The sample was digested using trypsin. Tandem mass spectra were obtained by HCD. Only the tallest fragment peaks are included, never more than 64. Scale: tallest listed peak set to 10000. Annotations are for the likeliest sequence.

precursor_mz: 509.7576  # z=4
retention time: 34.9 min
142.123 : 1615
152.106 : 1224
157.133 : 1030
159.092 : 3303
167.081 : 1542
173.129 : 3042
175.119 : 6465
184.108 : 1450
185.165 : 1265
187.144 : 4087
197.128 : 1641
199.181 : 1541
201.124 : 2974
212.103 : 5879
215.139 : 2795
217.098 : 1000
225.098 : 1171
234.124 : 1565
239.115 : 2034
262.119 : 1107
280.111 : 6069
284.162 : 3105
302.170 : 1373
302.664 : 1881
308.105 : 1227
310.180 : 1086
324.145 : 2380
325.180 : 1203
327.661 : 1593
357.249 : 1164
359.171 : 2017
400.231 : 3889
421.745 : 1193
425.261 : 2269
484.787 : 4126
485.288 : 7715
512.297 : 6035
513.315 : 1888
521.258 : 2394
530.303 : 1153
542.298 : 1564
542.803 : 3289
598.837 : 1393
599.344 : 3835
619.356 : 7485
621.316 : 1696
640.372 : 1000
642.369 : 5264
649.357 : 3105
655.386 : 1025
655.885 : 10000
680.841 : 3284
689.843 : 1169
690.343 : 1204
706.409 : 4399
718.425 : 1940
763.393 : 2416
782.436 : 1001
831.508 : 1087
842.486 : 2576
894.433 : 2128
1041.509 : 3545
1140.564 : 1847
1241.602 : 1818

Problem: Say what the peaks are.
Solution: 159.092 = immonium W, 175.119 = y1+, 325.180 = y5++, 359.171 = internal PNF, 425.261 = y3+, 512.297 = y4+, 521.258 = y8++, 621.316 = y10++, 649.357 = y5+, 680.841 = y11-H2O++, 689.843 = y11++, 690.343 = y11++ M+1, 763.393 = y6+, 894.433 = y7+, 1041.509 = y8+, 1140.564 = y9+, 1241.602 = y10+

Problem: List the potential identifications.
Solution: IPNFWHTVFMNHSHLR
Reliability: confident, 99%
Other possibilities: n/a

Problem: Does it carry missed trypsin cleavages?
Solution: No, none.

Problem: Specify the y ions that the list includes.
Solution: y1, y3, y4, y5, y6, y7, y8, y9, y10 and y11.

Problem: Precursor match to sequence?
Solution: Referenced to the computed m/z of 509.7573, the error is +0.7 ppm.